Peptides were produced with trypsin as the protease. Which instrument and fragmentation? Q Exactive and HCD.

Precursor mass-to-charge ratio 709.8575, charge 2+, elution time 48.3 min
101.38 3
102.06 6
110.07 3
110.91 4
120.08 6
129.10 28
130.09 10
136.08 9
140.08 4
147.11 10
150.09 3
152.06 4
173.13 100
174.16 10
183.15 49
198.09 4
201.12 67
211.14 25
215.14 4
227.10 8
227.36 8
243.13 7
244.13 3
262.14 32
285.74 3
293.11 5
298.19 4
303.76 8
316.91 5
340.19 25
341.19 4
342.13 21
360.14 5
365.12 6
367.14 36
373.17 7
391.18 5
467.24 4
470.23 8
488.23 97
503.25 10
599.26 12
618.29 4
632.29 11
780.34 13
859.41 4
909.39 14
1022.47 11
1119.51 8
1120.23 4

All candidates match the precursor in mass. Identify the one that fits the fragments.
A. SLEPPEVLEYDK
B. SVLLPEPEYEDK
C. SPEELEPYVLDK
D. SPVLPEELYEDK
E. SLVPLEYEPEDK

E - SLVPLEYEPEDK.

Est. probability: 0.99
Explained peaks: 147.11 y_1, 262.14 y_2, 391.18 y_3, 488.23 y_4, 780.34 y_6, 909.39 y_7, 1022.47 y_8, 1119.51 y_9, 201.12 b_2, 129.10 y_1-H2O, 130.09 y_1-NH3, 244.13 y_2-H2O, 373.17 y_3-H2O, 470.23 y_4-H2O, 599.26 y_5-H2O, 173.13 a_2, 183.15 PL-CO internal, 211.14 PL internal, 215.14 LE-CO internal, 227.10 EP internal, 243.13 LE internal, 293.11 EY internal, 340.19 PLE internal, 342.13 PED internal, 503.25 PLEY internal, 632.29 PLEYE internal, 102.06 Imm-E, 136.08 Imm-Y